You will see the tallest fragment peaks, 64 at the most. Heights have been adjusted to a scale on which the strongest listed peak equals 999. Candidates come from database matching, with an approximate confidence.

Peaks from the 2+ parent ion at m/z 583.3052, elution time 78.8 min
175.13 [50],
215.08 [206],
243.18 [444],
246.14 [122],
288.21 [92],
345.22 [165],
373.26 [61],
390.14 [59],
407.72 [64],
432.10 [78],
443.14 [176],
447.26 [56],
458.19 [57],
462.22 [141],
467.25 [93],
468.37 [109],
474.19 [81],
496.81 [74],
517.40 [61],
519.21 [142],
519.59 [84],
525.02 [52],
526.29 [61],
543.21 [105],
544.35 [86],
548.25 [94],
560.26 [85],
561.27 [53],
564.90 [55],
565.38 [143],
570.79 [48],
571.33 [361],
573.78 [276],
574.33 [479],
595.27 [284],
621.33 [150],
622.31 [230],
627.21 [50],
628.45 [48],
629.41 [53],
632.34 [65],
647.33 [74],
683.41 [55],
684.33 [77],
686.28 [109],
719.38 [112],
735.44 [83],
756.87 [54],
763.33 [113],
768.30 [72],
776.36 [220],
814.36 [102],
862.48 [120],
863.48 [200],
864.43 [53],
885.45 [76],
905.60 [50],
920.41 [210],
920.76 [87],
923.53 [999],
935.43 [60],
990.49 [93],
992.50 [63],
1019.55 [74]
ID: LEFGSLGEVSK
Estimated probability: 0.98
Modified residues: none
Formula: C52H84N12O18
Calculated mass: 1164.6027 Da
Precursor mass error: -5.8 ppm
Protein: ER membrane protein complex subunit 1 (AB1Y20_022918, A0AB34JDH1)
Species: Prymnesium parvum
Stretches of unproven order: L1-E2, E8-S10
Matched peaks: 462.22 y(4)+; 519.21 y(5)+; 632.34 y(6)+; 719.38 y(7)+; 776.36 y(8)+; 923.53 y(9)+; 243.18 b(2)+; 390.14 b(3)+; 447.26 b(4)+; 647.33 b(6)+; 1019.55 b(10)+; 905.60 y(9)-H2O+; 629.41 b(6)-H2O+; 686.28 b(7)-H2O+; 215.08 a(2)+; 574.33 parent-H2O++

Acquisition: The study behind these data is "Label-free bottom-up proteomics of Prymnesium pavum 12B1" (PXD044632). Material from Prymnesium parvum was analysed. Sample conditions: strain: 12B1; material: lyophilized cell pellet; extract: tryptic peptides (urea/SDS lysate). Enzymatic digestion was performed using trypsin. Fragmentation by CID; spectra measured on Orbitrap Fusion. Low-resolution MS/MS; allow 0.5 m/z on fragment masses.